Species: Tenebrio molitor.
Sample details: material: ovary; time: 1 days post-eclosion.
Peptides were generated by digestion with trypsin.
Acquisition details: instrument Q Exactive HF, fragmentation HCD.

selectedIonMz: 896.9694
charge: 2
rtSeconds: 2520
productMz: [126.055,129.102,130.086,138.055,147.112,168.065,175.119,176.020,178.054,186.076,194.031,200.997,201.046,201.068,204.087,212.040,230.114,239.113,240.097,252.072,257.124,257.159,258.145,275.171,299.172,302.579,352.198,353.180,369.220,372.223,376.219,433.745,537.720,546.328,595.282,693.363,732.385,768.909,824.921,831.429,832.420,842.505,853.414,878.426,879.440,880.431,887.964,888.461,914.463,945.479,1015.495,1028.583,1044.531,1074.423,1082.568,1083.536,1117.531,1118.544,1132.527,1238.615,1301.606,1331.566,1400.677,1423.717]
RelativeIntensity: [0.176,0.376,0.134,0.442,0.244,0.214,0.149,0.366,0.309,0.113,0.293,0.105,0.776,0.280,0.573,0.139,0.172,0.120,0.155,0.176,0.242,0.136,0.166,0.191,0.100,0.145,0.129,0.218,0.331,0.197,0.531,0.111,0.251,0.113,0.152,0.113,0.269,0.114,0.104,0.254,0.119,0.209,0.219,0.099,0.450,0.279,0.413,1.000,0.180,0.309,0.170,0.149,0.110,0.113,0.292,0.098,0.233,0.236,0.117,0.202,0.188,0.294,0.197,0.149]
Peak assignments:
147.112  y1+
275.171  y2+
376.219  y3+
546.328  y5+
732.385  y7+
1082.568  y10+
1423.717  y14+
768.909  y15++
257.124  b2+
129.102  y1-H2O+
130.086  y1-NH3+
257.159  y2-H2O+
258.145  y2-NH3+
239.113  b2-H2O+
240.097  b2-NH3+
352.198  b3-H2O+
353.180  b3-NH3+
595.282  b6-NH3+
693.363  b7-H2O+
1044.531  b10-NH3+
1400.677  b14-NH3+
887.964  prec-H2O++
888.461  prec-NH3++
299.172  int. QLG
Best match: QQLGQGVHNVGEAVTQK
Certainty: confident, 99%
Other candidates: n/a
Calculated mass: 1791.9228 Da
Mass error: +0.8 ppm
Explained intensity: 38%
Cleavages seen: 8 of 16
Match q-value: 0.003
Protein match: Uncharacterized protein (GEV33_006530, A0A8J6LJR7)
Protein's organism: Tenebrio molitor
Precursor neutral mass: 1791.924 Da
Order not shown by the fragments: G4-V7, H8-V10, G11-E12, A13-V14